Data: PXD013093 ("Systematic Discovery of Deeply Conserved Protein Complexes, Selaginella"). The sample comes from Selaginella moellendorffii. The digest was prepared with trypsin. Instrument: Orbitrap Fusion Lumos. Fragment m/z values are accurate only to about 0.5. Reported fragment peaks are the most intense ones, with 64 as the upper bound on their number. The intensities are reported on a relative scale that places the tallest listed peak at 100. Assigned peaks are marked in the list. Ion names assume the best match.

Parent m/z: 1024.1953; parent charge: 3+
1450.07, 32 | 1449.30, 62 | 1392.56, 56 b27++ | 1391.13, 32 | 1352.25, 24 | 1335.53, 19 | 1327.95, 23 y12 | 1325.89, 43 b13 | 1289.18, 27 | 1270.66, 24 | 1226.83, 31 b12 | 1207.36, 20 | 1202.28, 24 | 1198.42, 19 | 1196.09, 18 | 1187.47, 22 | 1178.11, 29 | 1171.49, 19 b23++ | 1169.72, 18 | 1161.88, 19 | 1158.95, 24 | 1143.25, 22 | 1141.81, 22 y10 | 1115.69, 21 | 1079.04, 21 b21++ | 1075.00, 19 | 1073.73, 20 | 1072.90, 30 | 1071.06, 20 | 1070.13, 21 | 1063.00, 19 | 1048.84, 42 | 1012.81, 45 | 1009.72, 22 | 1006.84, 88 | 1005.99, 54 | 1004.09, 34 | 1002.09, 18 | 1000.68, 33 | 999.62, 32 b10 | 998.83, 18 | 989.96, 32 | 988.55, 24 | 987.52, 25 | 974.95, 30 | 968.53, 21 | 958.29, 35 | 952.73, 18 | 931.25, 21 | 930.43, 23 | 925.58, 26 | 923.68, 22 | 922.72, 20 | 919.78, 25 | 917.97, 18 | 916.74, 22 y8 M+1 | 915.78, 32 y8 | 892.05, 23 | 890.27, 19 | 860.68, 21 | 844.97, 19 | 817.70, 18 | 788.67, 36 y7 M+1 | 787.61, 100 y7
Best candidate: AQQEEIGDGANLVVTFAGEILQGAEELIR
Probability: 90%
Not ruled out: -
Modifications: none; Calculated mass: 3069.5619 Da; Error: +0.7 ppm; Share of listed intensity explained: 24%; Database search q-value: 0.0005; Order not fixed by the main ion series: A1-A10, N11-L12, V14-A17, G18-E19, A24-L27, I28-R29